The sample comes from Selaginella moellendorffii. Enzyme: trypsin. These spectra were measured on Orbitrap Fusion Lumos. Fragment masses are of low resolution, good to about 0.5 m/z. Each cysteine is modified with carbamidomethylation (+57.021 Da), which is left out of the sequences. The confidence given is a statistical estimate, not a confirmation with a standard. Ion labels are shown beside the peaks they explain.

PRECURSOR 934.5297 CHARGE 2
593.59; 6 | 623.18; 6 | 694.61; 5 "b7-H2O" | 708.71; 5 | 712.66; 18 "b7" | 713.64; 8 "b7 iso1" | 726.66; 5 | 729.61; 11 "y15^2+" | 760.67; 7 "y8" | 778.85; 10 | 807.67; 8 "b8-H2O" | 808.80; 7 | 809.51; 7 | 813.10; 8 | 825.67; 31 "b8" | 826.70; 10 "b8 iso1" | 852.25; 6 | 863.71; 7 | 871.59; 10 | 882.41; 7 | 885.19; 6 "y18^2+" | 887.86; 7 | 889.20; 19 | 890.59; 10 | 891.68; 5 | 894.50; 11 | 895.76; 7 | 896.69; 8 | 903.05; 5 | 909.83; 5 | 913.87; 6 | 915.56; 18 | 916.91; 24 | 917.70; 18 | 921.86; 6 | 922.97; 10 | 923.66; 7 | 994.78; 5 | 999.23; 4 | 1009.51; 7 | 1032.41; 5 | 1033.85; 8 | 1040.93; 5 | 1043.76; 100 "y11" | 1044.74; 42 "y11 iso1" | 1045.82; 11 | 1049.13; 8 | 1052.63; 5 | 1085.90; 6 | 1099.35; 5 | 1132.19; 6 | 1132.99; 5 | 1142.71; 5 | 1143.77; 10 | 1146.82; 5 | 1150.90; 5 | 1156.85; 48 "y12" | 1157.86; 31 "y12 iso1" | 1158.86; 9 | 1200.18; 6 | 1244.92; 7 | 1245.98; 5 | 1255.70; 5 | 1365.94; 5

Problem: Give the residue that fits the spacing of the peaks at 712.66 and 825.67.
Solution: Measured gap 113.01 versus residue mass 113.08: a match to leucine or isoleucine (L/I).

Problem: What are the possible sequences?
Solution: VIVVDSVLPSVLDTGAGAR
Confidence in the match: 99%

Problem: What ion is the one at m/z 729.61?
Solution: Ion y15^2+ is the peak at m/z 729.61: the last 15 residues (DSVLPSVLDTGAGAR), charge 2+.

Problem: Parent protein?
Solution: Caffeic acid O-methyltransferase (COMT1-2, D8QX33), residues 283 to 301; the same sequence is also encoded elsewhere (other genes: 1).

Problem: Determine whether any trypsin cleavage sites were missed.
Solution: There are none.

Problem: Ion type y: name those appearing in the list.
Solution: y8, y11, y12, y15 and y18.